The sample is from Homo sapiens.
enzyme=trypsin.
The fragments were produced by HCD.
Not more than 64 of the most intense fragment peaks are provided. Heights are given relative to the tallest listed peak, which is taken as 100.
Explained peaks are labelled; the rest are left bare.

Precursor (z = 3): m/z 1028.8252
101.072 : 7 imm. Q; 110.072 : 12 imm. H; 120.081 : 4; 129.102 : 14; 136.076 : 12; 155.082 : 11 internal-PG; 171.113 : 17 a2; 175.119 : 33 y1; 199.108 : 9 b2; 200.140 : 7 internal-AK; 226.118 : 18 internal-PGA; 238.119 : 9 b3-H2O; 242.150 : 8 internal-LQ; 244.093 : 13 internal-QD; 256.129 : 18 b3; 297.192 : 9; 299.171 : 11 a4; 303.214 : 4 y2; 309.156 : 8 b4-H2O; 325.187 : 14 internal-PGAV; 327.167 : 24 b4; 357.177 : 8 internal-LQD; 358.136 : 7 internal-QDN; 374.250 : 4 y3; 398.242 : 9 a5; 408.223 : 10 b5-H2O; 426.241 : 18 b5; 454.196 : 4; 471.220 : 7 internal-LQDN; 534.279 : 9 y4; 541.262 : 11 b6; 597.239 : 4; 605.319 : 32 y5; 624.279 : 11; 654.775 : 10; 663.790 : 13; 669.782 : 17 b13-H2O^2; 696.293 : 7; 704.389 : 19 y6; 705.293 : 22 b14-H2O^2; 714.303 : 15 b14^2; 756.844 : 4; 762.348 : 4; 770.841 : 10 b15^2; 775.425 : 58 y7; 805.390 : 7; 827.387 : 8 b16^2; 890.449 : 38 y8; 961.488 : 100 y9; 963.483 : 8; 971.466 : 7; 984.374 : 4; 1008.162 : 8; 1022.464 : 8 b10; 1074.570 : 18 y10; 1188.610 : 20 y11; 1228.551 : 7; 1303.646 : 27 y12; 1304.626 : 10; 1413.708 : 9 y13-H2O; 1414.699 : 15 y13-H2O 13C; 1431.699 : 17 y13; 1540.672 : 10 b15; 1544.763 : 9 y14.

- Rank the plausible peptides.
  TPGAVN(+0.98)AC(+57.02)HLSC(+57.02)SALLQDNIADAVAC(+57.02)AKR, probability 99%